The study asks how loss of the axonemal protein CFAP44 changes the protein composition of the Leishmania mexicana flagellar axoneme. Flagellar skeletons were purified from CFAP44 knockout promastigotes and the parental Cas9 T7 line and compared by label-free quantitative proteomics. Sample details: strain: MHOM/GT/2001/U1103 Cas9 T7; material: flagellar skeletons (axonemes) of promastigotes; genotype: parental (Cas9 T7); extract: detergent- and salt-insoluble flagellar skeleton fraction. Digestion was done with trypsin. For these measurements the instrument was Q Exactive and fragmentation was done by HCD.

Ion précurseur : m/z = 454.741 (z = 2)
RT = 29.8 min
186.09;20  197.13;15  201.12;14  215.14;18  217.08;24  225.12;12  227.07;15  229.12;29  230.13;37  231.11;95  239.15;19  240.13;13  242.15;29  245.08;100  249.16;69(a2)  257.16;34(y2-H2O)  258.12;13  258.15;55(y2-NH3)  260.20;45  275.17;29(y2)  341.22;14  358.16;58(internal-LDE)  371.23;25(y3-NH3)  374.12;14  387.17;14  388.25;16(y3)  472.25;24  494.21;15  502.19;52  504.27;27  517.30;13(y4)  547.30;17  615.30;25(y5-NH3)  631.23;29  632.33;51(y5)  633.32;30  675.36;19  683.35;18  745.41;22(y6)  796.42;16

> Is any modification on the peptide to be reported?
The answer is no.

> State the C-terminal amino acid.
Lysine, written K.

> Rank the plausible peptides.
YLDELQK - 99%

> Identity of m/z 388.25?
The ion observed at m/z 388.25 is y3. It represents the last 3 residues (LQK), charge 1+.

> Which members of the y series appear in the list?
y2, y3, y4, y5 and y6.

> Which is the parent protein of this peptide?
Uncharacterized protein (LMXM_27_1220, E9AZ25), residues 379 to 385.

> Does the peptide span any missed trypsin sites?
Zero.